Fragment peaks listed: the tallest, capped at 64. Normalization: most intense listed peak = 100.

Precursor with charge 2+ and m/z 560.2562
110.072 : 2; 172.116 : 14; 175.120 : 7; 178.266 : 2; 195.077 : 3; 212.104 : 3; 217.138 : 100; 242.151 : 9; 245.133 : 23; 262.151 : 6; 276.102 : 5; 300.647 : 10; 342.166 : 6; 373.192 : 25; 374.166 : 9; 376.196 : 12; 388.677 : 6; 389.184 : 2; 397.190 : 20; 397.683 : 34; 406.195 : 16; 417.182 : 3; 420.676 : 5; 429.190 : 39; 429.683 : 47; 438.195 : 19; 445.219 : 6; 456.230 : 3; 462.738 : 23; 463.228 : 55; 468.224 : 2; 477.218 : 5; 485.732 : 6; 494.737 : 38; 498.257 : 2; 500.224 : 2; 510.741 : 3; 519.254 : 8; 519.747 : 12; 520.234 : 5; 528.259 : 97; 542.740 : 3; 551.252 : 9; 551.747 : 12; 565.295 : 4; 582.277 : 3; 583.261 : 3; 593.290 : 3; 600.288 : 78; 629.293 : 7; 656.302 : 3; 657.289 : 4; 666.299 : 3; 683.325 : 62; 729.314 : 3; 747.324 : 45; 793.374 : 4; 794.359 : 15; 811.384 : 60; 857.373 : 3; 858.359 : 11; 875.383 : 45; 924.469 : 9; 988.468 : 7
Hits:
  MLQM(ox)HSNSR (0.99)
Modified residues: oxidation on M4 | Precursor error: +1.6 ppm | Matched intensity: 86% | Backbone bonds with an ion: 8 of 8 | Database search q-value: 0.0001 | From protein: Elongation factor G (fusA, Q2K9L9) | Position in protein: 360-368 | Species: Rhizobium etli | Precursor neutral mass: 1118.498 Da | Residues the ladder does not order: none
Peak annotations: 110.072 immonium H, 175.120 y1, 217.138 a2, 242.151 int LQ, 245.133 b2, 262.151 y2, 276.102 int QM(ox), 300.647 y5^2, 342.166 y6-CH4SO^2, 373.192 b3, 374.166 y6^2, 376.196 y3, 389.184 int LQM(ox), 406.195 y7-CH4SO^2, 420.676 b7-H2O^2, 429.190 y7-H2O^2, 429.683 b7^2, 438.195 y7^2, 445.219 y4-H2O, 456.230 b4-CH4SO, 462.738 y8-CH4SO^2, 463.228 y4, 485.732 y8-H2O^2, 494.737 y8^2, 520.234 b4, 528.259 precursor-CH4SO^2, 551.252 precursor-H2O^2, 551.747 precursor-NH3^2, 582.277 y5-H2O, 583.261 y5-NH3, 593.290 b5-CH4SO, 600.288 y5, 629.293 a5, 657.289 b5, 683.325 y6-CH4SO, 729.314 y6-H2O, 747.324 y6, 811.384 y7-CH4SO, 857.373 y7-H2O, 858.359 b7, 875.383 y7, 924.469 y8-CH4SO, 988.468 y8

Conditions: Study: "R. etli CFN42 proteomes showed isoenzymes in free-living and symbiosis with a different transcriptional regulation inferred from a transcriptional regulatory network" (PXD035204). This one is from Rhizobium etli CFN 42. Experimental condition: strain: CFN42; material: free-living cells; setting: free-living culture; time: 6 h growth; medium: minimal medium with ammonium chloride and succinate. Proteolytic enzyme: trypsin. Acquired on LTQ with HCD.